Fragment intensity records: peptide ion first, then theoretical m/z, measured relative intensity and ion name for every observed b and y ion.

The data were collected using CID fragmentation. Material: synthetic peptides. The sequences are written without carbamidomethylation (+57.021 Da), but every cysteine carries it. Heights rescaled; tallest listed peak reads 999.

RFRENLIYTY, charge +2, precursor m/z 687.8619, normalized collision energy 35
283.129	320	y2
304.177	132	b2
352.185	226	b5^2+
408.727	471	b6^2+
446.192	113	y3
460.278	396	b3
465.269	679	b7^2+
546.801	999	b8^2+
559.276	38	y4
589.320	151	b4
597.325	603	b9^2+
703.363	57	b5
786.403	19	y6
816.448	57	b6
929.532	94	b7
1071.547	57	y8
1092.595	38	b8
1218.615	132	y9

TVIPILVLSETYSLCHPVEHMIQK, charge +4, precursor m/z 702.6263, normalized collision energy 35
314.207	375	b3
624.631	500	y15^3+
637.428	125	b6
639.808	125	y10^2+
691.336	375	y17^3+
736.497	375	b7
739.866	624	y12^2+
799.748	125	y20^3+
821.397	375	y13^2+
871.921	999	y14^2+
936.613	500	b9
979.959	999	y16^2+
981.519	500	y8
1036.501	500	y17^2+
1086.035	125	y18^2+
1142.577	250	y19^2+

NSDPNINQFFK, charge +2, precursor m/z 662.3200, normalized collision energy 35
202.082	140	b2
294.181	60	y2
317.109	140	b3
414.162	160	b4
441.250	100	y3
455.743	20	y7^2+
504.269	659	y8^2+
528.205	30	b5
561.783	390	y9^2+
569.308	90	y4
605.299	120	y10^2+
641.289	230	b6
683.351	390	y5
755.332	30	b7
796.435	60	y6
883.390	40	b8
910.478	60	y7
1007.531	999	y8
1030.459	40	b9
1122.558	230	y9
1177.527	60	b10

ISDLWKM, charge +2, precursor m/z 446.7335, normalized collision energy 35
150.058	340	y1
201.123	370	b2
278.153	140	y2
289.162	10	y4^2+
316.150	230	b3
346.675	120	y5^2+
372.208	949	b6^2+
390.191	190	y6^2+
429.234	739	b4
464.233	340	y3
577.317	180	y4
615.314	300	b5
692.344	999	y5
743.409	490	b6
779.376	549	y6

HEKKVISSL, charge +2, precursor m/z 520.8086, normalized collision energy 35
219.134	110	y2
267.109	370	b2
306.166	100	y3
311.687	20	b5^2+
323.710	10	y6^2+
368.229	250	b6^2+
387.758	20	y7^2+
395.204	50	b3
411.745	549	b7^2+
419.250	50	y4
452.279	100	y8^2+
455.261	999	b8^2+
622.367	90	b5
646.413	140	y6
735.451	500	b6
774.508	689	y7
822.483	110	b7
903.551	270	y8
909.515	20	b8

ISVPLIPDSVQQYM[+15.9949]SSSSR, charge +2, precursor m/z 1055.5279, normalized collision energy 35
523.247	20	y5
623.413	50	b6
670.282	20	y6
744.325	90	y13^2+
800.867	20	y14^2+
833.346	30	y7
905.936	709	y16^2+
955.470	100	y17^2+
961.404	30	y8
998.986	10	y18^2+
1089.463	60	y9
1188.531	10	y10
1275.563	50	y11
1277.710	20	b12
1390.590	10	y12
1487.643	999	y13
1600.727	50	y14
1810.864	10	y16
1935.937	20	b18

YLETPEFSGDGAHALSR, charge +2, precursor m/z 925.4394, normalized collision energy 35
262.151	20	y2
277.155	50	b2
375.235	80	y3
406.197	50	b3
446.272	140	y4
507.245	140	b4
559.273	40	y11^2+
583.331	160	y5
623.794	20	y12^2+
654.368	40	y6
672.321	619	y13^2+
711.390	410	y7
722.844	589	y14^2+
733.340	40	b6
787.366	220	y15^2+
794.868	20	b15^2+
826.417	60	y8
843.908	80	y16^2+
880.409	80	b7
883.438	260	y9
967.441	40	b8
970.470	340	y10
1024.462	10	b9
1117.538	200	y11
1139.489	130	b10
1246.581	70	y12
1267.548	40	b12
1343.634	999	y13
1404.607	90	b13
1444.682	90	y14
1475.644	80	b14
1573.724	40	y15
1588.728	40	b15
1675.760	30	b16

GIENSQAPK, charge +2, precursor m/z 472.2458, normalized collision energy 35
147.113	53	y1
171.113	350	b2
244.166	999	y2
300.155	245	b3
315.203	473	y3
387.193	876	y7^2+
414.198	210	b4
443.261	193	y4
501.230	70	b5
530.293	315	y5
629.289	175	b6
644.336	789	y6
700.326	859	b7
773.379	859	y7
797.379	105	b8